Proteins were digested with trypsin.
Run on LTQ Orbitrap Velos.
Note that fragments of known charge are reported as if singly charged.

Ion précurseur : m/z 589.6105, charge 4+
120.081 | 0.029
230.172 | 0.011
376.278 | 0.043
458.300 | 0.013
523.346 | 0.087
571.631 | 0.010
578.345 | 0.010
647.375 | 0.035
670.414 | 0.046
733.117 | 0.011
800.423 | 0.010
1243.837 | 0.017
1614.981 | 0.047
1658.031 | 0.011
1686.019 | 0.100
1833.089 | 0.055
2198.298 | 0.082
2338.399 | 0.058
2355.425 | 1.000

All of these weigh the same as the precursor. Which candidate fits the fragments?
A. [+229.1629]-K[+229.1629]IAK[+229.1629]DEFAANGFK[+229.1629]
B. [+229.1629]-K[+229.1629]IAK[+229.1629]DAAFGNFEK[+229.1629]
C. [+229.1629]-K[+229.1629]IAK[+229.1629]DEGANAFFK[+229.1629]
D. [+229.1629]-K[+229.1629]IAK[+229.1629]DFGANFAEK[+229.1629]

C, which is [+229.1629]-K[+229.1629]IAK[+229.1629]DEGANAFFK[+229.1629]. Matched b and y fragment ions: 5 for A, 2 for B, 8 for C and 2 for D.

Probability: 99%
Peak assignments:
m/z 2355.425: parent
m/z 1686.019: b10
m/z 523.346: y2
m/z 1833.089: b11
m/z 1614.981: b9
m/z 670.414: y3
m/z 376.278: y1
m/z 120.081: imm F
m/z 1243.837: b5
m/z 458.300: b6 3+
m/z 230.172: intact tag
m/z 1658.031: a10